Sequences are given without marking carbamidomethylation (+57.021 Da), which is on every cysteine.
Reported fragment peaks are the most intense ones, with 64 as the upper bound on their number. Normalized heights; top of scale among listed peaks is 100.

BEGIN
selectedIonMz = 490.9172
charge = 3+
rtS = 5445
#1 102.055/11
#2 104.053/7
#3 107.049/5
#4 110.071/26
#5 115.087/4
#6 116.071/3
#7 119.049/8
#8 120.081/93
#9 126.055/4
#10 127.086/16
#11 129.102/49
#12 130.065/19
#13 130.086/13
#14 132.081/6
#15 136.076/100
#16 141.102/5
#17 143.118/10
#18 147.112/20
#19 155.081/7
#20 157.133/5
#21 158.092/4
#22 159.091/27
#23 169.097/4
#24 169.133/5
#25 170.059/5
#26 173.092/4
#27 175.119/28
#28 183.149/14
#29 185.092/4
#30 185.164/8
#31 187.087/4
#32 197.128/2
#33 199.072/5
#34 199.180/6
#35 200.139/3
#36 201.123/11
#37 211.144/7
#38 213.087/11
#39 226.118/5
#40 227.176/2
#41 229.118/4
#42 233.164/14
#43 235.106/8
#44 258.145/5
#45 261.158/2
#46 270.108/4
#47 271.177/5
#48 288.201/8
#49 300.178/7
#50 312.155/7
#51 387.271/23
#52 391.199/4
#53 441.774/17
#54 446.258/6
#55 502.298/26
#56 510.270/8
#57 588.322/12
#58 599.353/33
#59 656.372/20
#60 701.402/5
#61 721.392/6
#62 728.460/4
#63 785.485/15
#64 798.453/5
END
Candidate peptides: {"FKDFNYGPDVLR": 0.99}
PTMs: none | Error: -0.4 ppm | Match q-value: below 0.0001 | Species: Glycine max
Peak identities: immonium F (120.081); int GP-28 (127.086); immonium Y (136.076); int GP (155.081); y(1)-17 (158.092); y(1) (175.119); int PD-28 (185.092); int PD (213.087); int GPD (270.108); y(2)-17 (271.177); y(2) (288.201); y(5)^2+ (300.178); int PDV (312.155); y(3) (387.271); b(3) (391.199); y(4) (502.298); y(5) (599.353); y(6) (656.372)

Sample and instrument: Source organism: Glycine max. The sample: material: leaf; setting: growth chamber, vermiculite; time: 28 days after planting. The digesting enzyme was trypsin. Measured on Q Exactive HF.